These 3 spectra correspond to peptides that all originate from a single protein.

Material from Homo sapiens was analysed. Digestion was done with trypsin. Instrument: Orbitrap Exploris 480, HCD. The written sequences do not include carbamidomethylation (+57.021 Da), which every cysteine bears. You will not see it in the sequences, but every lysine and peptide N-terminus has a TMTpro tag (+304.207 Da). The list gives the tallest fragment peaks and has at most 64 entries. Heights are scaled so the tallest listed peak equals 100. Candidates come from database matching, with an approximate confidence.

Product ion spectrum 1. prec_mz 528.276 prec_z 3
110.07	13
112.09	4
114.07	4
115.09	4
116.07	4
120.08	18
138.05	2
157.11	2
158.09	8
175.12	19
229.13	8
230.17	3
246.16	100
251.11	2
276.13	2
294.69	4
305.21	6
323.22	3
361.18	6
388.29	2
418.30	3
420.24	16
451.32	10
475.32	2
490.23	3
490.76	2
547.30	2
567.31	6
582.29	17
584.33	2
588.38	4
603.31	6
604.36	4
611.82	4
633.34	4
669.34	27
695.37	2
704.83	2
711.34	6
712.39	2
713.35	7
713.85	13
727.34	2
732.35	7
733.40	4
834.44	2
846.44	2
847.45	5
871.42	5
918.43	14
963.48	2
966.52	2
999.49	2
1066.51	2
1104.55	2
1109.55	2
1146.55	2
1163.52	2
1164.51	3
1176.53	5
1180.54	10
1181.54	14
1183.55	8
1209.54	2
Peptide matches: {"DFQRELEDAR": "99%"}
Peak annotations: y2 246.16, b8^2+ 669.34, y1 175.12, F immonium 120.08, y9^2+ 582.29, b1 420.24, y2-NH3 229.13, y1-NH3 158.09, y6 732.35, y5 603.31, tag ion 305.21, y3 361.18, b2 567.31, y7-NH3 871.42, R-NH3 immonium 112.09, b7^2+ 611.82, y4 490.23, b3 695.37, b6^2+ 547.30, b5^2+ 490.76, y9-NH3 1146.55, y8-NH3 999.49, b5-NH3 963.48, int(FQ) 276.13, y1-H2O 157.11, b4-NH3 834.44

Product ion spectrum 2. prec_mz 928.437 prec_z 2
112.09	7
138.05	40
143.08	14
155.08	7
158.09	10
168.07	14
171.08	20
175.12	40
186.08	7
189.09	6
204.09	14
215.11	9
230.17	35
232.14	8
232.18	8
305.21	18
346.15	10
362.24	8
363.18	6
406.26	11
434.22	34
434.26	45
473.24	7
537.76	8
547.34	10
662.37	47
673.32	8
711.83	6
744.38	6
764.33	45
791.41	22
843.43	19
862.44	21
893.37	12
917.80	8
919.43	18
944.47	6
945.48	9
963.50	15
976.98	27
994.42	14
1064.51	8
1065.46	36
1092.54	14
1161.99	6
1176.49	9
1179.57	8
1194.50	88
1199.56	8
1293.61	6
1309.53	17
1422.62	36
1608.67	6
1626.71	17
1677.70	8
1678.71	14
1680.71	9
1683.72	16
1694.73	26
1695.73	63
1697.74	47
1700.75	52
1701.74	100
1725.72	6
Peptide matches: {"ELDEATESNEAMGR": "99%"}
Peak annotations: y11 1194.50, b3 662.37, b1 434.26, y7 764.33, y1 175.12, y10 1065.46, y13 1422.62, y4 434.22, b4 791.41, b5 862.44, parent-H2O^2+ 919.43, tag ion 305.21, y12 1309.53, b6 963.50, b7 1092.54, y9 994.42, y8 893.37, a1 406.26, b2 547.34, y1-NH3 158.09, y3-NH3 346.15, y11-H2O 1176.49, y2-NH3 215.11, b6-H2O 945.48, y2 232.14, b8 1179.57, R-NH3 immonium 112.09, y3 363.18, b9 1293.61

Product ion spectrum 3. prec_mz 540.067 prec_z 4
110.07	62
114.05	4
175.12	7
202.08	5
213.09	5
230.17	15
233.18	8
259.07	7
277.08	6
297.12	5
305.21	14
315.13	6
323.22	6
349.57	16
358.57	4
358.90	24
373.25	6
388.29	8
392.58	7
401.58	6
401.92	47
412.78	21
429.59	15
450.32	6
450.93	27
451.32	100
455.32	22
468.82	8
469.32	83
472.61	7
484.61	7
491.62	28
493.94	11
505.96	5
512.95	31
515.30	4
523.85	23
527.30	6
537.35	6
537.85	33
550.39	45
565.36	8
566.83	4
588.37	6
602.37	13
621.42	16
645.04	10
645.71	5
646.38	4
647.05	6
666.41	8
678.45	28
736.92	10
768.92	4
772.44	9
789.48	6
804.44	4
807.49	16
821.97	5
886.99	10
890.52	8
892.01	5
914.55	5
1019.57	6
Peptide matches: {"SKLHEM[Oxidation]EGAVK": "99%"}
Peak annotations: y1 451.32, b3^2+ 469.32, H immonium 110.07, b5^3+ 401.92, y2 550.39, b4^2+ 537.85, b8^3+ 512.95, y4 678.45, b6^3+ 450.93, b4^3+ 358.90, b2^2+ 412.78, y3 621.42, y5 807.49, tag ion 305.21, b5^2+ 602.37, b7^3+ 493.94, y6-CH4SO 890.52, int(EM[Oxidation]-H2O) 259.07, y5-H2O 789.48, y7-CH4SO 1019.57, int(EM[Oxidation]) 277.08, b8^2+ 768.92, b9^2+ 804.44

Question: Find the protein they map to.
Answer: Myosin-11 (MYH11, P35749).